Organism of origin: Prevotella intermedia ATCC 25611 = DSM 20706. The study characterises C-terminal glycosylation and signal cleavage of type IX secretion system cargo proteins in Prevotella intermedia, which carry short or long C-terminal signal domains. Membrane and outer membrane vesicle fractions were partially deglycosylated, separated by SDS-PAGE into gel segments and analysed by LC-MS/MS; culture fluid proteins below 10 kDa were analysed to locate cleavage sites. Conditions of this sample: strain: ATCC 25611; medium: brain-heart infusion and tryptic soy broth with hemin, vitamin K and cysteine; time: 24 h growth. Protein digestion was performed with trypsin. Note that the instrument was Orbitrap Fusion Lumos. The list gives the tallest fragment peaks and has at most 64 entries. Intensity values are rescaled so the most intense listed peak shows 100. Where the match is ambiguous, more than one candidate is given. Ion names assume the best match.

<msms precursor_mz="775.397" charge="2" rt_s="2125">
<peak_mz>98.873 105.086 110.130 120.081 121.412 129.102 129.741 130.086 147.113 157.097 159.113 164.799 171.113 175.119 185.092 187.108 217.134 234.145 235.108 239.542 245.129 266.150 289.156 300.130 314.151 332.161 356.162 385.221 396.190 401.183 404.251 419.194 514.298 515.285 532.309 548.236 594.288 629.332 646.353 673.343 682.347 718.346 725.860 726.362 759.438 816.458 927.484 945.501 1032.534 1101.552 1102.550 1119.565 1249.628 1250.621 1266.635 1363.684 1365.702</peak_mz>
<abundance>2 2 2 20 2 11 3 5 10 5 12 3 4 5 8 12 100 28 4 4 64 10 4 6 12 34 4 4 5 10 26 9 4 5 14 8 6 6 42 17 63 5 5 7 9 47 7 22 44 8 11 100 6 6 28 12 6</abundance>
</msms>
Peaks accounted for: F immonium 120.081, y1-H2O 129.102, y1-NH3 130.086, y1 147.113, internal-SP-CO 157.097, a2 159.113, internal-GI 171.113, internal-SP 185.092, b2 187.108, internal-PF-CO 217.134, y2 234.145, internal-FS 235.108, internal-PF 245.129, b3-H2O 266.150, internal-NQG 300.130, internal-SPF-H2O 314.151, internal-SPF 332.161, y4 404.251, internal-SPFS 419.194, y5-H2O 514.298, y5-NH3 515.285, y5 532.309, internal-PFSSE 548.236, y6-NH3 629.332, y6 646.353, y13-H2O^2 673.343, y13^2 682.347, y14^2 725.860, y14^2 isotope 726.362, y7 759.438, y8 816.458, y9-H2O 927.484, y9 945.501, y10 1032.534, y11-H2O 1101.552, y11 1119.565, y12 1266.635, y13 1363.684
Proposed peptide: VSPFSSEGINQGLSK [99%]
Molecular formula: C67H108N18O24; Theoretical neutral mass: 1548.7784 Da; Share of listed intensity explained: 90%; Bond coverage: 13 of 14; Measured neutral mass: 1548.779 Da; Order not shown by the fragments: G12-L13